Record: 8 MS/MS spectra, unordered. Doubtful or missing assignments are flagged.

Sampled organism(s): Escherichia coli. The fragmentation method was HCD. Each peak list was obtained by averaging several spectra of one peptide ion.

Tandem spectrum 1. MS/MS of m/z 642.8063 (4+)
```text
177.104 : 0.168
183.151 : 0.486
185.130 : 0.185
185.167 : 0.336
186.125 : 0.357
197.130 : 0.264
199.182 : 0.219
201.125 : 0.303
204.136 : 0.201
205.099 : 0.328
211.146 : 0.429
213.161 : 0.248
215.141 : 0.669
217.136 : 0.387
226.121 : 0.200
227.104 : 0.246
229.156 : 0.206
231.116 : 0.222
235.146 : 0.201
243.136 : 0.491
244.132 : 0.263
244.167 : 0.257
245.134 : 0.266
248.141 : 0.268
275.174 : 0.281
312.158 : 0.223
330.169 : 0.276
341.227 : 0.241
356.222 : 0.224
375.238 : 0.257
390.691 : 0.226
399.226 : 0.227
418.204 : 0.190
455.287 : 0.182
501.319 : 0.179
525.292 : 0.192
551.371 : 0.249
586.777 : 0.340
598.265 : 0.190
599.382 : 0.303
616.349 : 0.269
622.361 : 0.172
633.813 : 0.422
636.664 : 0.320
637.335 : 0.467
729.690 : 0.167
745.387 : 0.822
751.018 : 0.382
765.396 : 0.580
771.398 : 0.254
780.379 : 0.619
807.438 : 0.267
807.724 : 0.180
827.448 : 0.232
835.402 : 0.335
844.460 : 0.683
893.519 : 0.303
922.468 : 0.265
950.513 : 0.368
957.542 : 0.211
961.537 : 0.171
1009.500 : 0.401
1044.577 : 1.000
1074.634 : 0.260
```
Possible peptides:
  FGIDM[Oxidation]NTDHTLEEVGKQFDVTR	highly likely
Peak identities: [(375.238, "y3"), (637.335, "y5"), (765.396, "y6"), (950.513, "y8"), (525.292, "y9^2"), (751.018, "y19^3"), (807.724, "y21^3"), (205.099, "b2"), (177.104, "a2")]

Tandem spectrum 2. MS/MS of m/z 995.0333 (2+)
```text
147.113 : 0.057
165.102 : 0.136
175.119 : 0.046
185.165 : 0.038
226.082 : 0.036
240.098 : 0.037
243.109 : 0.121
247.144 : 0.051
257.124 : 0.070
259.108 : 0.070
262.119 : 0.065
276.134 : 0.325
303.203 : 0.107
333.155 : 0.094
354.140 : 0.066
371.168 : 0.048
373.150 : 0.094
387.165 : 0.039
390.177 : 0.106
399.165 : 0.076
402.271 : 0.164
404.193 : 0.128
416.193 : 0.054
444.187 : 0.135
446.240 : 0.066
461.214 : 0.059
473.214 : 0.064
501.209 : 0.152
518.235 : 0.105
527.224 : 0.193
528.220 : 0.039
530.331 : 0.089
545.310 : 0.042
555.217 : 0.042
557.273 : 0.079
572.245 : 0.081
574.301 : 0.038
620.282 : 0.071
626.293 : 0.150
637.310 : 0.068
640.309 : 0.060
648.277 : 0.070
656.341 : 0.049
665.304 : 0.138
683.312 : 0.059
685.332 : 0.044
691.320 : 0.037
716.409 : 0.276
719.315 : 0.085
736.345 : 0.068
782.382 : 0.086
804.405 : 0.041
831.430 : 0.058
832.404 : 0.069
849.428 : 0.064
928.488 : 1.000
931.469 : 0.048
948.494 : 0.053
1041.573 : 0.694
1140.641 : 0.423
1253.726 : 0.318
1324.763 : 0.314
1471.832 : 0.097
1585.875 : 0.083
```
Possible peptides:
  FQQNFALVLPDWQVGVK	almost certain
From protein: dTDP-4-dehydrorhamnose reductase (rfbD, P37760); Organism: Escherichia coli
Peak identities: [(147.113, "y1"), (303.203, "y3"), (402.271, "y4"), (530.331, "y5"), (716.409, "y6"), (831.430, "y7"), (928.488, "y8"), (1041.573, "y9"), (1140.641, "y10"), (1253.726, "y11"), (1324.763, "y12"), (1471.832, "y13"), (1585.875, "y14"), (276.134, "b2"), (404.193, "b3"), (518.235, "b4"), (665.304, "b5"), (736.345, "b6"), (849.428, "b7"), (948.494, "b8"), (259.108, "b2-NH3"), (387.165, "b3-NH3"), (501.209, "b4-NH3"), (648.277, "b5-NH3"), (719.315, "b6-NH3"), (832.404, "b7-NH3"), (931.469, "b8-NH3"), (637.310, "a5"), (243.109, "int(QN)"), (257.124, "int(QQ)"), (262.119, "int(NF)"), (333.155, "int(NFA)"), (371.168, "int(QQN)"), (390.177, "int(QNF)"), (399.165, "int(PDW)"), (446.240, "int(NFAL)"), (461.214, "int(QNFA)"), (527.224, "int(PDWQ)"), (626.293, "int(PDWQV)"), (683.312, "int(PDWQVG)"), (528.220, "int(PDWQ) isotope")]

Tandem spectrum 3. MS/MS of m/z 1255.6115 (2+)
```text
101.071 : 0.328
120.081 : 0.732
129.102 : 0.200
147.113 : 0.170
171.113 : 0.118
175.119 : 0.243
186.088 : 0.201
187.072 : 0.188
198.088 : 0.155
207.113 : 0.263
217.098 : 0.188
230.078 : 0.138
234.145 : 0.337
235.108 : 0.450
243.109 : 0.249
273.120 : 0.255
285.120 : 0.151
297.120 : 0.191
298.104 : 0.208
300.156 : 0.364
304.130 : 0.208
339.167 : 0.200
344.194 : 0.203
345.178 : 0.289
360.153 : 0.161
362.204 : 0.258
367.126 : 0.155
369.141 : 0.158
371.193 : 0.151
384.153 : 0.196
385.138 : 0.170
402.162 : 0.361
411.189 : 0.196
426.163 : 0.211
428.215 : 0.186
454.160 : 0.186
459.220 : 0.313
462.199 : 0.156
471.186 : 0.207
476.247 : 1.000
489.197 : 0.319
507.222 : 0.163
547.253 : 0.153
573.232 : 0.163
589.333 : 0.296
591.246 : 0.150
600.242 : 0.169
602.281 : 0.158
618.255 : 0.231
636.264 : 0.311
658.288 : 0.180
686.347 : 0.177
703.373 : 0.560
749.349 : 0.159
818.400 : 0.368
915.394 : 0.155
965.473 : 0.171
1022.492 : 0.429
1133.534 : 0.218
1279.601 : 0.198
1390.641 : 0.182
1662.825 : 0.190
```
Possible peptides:
  FSSQGEIVAALQEQGFDNINQSK	almost certain
From protein: Arginine repressor (argR, P0A6D0); Organism: Escherichia coli
Peak identities: [(147.113, "y1"), (234.145, "y2"), (362.204, "y3"), (476.247, "y4"), (589.333, "y5"), (703.373, "y6"), (818.400, "y7"), (965.473, "y8"), (1022.492, "y9"), (1279.601, "y11"), (1662.825, "y15"), (235.108, "b2"), (507.222, "b5"), (636.264, "b6"), (749.349, "b7"), (129.102, "y1-H2O"), (344.194, "y3-H2O"), (345.178, "y3-NH3"), (459.220, "y4-NH3"), (686.347, "y6-NH3"), (1133.534, "y10-NH3"), (217.098, "b2-H2O"), (304.130, "b3-H2O"), (618.255, "b6-H2O"), (207.113, "a2"), (171.113, "int(VA)"), (186.088, "int(QG)"), (187.072, "int(GE)"), (230.078, "int(DN)"), (243.109, "int(NQ)"), (273.120, "int(SQG)"), (300.156, "int(GEI)"), (360.153, "int(SSQG)"), (371.193, "int(LQE)"), (402.162, "int(SQGE)"), (428.215, "int(QGEI)"), (462.199, "int(EQGF)"), (101.071, "imm. Q"), (120.081, "imm. F")]

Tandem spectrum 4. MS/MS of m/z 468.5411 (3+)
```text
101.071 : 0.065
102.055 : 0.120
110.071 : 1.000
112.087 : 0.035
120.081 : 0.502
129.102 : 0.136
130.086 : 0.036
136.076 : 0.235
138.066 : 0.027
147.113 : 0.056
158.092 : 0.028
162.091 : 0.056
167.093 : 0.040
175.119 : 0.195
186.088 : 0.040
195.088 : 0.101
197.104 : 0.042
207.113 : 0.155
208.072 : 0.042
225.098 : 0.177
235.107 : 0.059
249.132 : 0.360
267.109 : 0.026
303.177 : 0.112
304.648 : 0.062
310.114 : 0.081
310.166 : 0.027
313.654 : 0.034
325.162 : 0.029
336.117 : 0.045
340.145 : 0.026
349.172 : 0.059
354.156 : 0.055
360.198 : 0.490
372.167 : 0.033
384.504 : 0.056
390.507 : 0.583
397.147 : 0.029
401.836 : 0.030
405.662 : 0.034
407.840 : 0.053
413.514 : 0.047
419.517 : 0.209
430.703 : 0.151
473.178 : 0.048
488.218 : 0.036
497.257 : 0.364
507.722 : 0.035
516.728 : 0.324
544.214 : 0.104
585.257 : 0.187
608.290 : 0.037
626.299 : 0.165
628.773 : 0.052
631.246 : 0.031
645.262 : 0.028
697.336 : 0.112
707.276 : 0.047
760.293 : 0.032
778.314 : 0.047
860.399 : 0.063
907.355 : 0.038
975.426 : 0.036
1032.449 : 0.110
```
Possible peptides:
  FSHGDYAEHGQR	almost certain
From protein: Pyruvate kinase I (pykF, P0AD61); Organism: Escherichia coli
Peak identities: [(175.119, "y1"), (303.177, "y2"), (360.198, "y3"), (497.257, "y4"), (249.132, "y4^2"), (626.299, "y5"), (313.654, "y5^2"), (697.336, "y6"), (349.172, "y6^2"), (860.399, "y7"), (430.703, "y7^2"), (975.426, "y8"), (488.218, "y8^2"), (1032.449, "y9"), (516.728, "y9^2"), (585.257, "y10^2"), (390.507, "y10^3"), (628.773, "y11^2"), (419.517, "y11^3"), (235.107, "b2"), (372.167, "b3"), (544.214, "b5"), (707.276, "b6"), (778.314, "b7"), (907.355, "b8"), (158.092, "y1-NH3"), (608.290, "y5-H2O"), (304.648, "y5-H2O^2"), (507.722, "y9-H2O^2"), (207.113, "a2"), (167.093, "int(HG-CO)"), (186.088, "int(GQ)"), (195.088, "int(HG)"), (197.104, "int(SH-CO)"), (225.098, "int(SH)"), (267.109, "int(EH)"), (310.114, "int(HGD)"), (336.117, "int(GDY)"), (397.147, "int(SHGD)"), (473.178, "int(HGDY)"), (101.071, "imm. Q"), (102.055, "imm. E"), (110.071, "imm. H"), (112.087, "imm. R-NH3"), (120.081, "imm. F"), (136.076, "imm. Y")]

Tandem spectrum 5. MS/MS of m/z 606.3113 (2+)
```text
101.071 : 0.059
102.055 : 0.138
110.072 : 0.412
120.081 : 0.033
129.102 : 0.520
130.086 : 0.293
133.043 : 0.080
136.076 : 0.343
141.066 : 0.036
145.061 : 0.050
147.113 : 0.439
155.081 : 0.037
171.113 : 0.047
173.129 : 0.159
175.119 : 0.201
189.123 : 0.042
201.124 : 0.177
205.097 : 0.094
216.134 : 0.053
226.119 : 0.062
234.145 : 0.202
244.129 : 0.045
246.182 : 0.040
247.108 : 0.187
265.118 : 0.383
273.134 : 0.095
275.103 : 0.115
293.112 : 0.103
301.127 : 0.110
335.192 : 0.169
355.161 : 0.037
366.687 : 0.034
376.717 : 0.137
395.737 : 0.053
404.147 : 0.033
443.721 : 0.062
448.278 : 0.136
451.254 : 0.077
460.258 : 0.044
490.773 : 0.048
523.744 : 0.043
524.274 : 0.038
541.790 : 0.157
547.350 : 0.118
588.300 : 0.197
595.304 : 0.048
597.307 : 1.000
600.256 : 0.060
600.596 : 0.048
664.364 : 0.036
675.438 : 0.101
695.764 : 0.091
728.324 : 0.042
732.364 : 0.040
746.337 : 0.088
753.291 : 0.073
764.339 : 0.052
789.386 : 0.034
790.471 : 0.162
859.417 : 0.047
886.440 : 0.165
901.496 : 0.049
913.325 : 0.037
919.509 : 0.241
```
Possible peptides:
  EYEDKVLTSK	almost certain
From protein: DNA mismatch repair protein MutS (mutS, P23909); Organism: Escherichia coli
Peak identities: [(147.113, "y1"), (234.145, "y2"), (335.192, "y3"), (448.278, "y4"), (547.350, "y5"), (675.438, "y6"), (790.471, "y7"), (395.737, "y7^2"), (919.509, "y8"), (460.258, "y8^2"), (541.790, "y9^2"), (293.112, "b2"), (764.339, "b6"), (129.102, "y1-H2O"), (130.086, "y1-NH3"), (216.134, "y2-H2O"), (901.496, "y8-H2O"), (451.254, "y8-H2O^2"), (275.103, "b2-H2O"), (404.147, "b3-H2O"), (746.337, "b6-H2O"), (859.417, "b7-H2O"), (102.055, "a1"), (265.118, "a2"), (597.307, "parent-H2O^2"), (244.129, "int(DK)"), (136.076, "imm. Y")]

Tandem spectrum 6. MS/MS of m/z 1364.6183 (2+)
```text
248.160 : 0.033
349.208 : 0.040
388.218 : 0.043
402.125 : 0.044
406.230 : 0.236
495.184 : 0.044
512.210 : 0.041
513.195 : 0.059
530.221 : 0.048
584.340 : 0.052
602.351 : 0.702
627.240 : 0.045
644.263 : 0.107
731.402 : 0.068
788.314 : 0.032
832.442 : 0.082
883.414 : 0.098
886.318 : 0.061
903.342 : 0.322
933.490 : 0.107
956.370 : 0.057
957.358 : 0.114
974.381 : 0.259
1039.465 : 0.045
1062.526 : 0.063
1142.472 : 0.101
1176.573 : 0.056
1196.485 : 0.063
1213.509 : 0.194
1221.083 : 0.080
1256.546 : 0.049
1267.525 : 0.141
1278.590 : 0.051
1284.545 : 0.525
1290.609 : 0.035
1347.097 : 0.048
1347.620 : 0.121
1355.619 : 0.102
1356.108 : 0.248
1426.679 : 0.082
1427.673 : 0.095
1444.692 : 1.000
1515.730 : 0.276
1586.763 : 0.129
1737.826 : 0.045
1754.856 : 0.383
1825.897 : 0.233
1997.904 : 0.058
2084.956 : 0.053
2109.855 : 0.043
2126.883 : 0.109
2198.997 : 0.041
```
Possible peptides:
  GDDNKNSGDAPAAAPGNNETTEPVGTTK	almost certain
From protein: Intermembrane phospholipid transport system binding protein MlaD (mlaD, P64604); Organism: Escherichia coli
Peak identities: [(248.160, "y2"), (349.208, "y3"), (406.230, "y4"), (602.351, "y6"), (832.442, "y8"), (933.490, "y9"), (1062.526, "y10"), (1176.573, "y11"), (1290.609, "y12"), (1444.692, "y14"), (1515.730, "y15"), (1586.763, "y16"), (1754.856, "y18"), (1825.897, "y19"), (2084.956, "y22"), (2198.997, "y23"), (1221.083, "y25^2"), (1278.590, "y26^2"), (402.125, "b4"), (530.221, "b5"), (644.263, "b6"), (788.314, "b8"), (903.342, "b9"), (974.381, "b10"), (1142.472, "b12"), (1213.509, "b13"), (1284.545, "b14"), (2126.883, "b22"), (388.218, "y4-H2O"), (584.340, "y6-H2O"), (1426.679, "y14-H2O"), (1427.673, "y14-NH3"), (1737.826, "y18-NH3"), (512.210, "b5-H2O"), (513.195, "b5-NH3"), (627.240, "b6-NH3"), (886.318, "b9-NH3"), (956.370, "b10-H2O"), (957.358, "b10-NH3"), (1196.485, "b13-NH3"), (1267.525, "b14-NH3"), (2109.855, "b22-NH3"), (1256.546, "a14"), (1355.619, "parent-H2O^2"), (1356.108, "parent-NH3^2")]

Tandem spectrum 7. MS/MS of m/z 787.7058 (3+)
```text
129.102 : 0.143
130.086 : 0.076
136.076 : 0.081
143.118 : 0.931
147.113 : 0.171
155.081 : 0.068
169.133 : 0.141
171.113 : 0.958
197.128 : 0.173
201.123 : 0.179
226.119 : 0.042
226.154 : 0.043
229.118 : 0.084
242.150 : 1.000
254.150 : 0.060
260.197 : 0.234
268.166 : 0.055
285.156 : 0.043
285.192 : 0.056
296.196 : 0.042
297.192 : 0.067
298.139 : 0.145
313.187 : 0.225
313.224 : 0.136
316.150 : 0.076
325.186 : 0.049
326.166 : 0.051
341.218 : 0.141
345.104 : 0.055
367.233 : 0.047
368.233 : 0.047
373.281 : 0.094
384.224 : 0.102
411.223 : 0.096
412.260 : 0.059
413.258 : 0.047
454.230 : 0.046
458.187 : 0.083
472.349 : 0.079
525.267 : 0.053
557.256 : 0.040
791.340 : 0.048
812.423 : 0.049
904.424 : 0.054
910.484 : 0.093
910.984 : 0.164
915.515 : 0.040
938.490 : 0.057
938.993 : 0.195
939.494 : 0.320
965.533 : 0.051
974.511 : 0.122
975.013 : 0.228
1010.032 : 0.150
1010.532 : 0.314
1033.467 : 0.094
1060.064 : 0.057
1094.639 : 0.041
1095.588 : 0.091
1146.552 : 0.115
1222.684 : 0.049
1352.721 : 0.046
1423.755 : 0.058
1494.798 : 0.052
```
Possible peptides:
  GGEIHASAEGQDMYAAIDGLIDK	about even
Peak identities: [(147.113, "y1"), (915.515, "y9"), (129.102, "y1-H2O"), (130.086, "y1-NH3"), (136.076, "imm. Y")]

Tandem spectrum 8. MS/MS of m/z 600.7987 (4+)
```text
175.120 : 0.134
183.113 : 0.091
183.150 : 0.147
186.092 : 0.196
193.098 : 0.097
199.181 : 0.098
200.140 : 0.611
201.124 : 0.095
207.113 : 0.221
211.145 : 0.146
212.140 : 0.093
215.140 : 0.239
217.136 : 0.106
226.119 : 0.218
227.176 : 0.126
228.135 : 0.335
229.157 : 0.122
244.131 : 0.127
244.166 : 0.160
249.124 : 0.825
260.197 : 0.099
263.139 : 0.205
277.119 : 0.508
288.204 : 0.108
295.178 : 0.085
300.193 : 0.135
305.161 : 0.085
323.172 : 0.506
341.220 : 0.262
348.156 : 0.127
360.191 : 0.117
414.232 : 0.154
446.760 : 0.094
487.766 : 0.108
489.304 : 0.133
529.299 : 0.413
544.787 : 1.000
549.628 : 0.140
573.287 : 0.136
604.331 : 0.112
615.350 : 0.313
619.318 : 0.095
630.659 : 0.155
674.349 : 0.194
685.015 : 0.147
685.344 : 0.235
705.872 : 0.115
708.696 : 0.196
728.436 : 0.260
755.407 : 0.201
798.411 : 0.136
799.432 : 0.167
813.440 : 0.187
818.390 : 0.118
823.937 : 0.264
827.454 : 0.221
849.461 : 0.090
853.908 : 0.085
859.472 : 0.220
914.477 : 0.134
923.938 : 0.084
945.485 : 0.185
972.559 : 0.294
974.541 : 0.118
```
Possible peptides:
  FEAYGWHVIRDIDGHDAASIK	almost certain
From protein: Transketolase 1 (tktA, P27302); Organism: Escherichia coli
Peak identities: [(260.197, "y2"), (489.304, "y5"), (604.331, "y6"), (798.411, "y8"), (705.872, "y13^2"), (755.407, "y14^2"), (823.937, "y15^2"), (549.628, "y15^3"), (945.485, "y17^2"), (630.659, "y17^3"), (685.015, "y18^3"), (708.696, "y19^3"), (277.119, "b2"), (348.156, "b3"), (201.124, "y4-NH3^2"), (249.124, "a2"), (685.344, "y18^3 isotope")]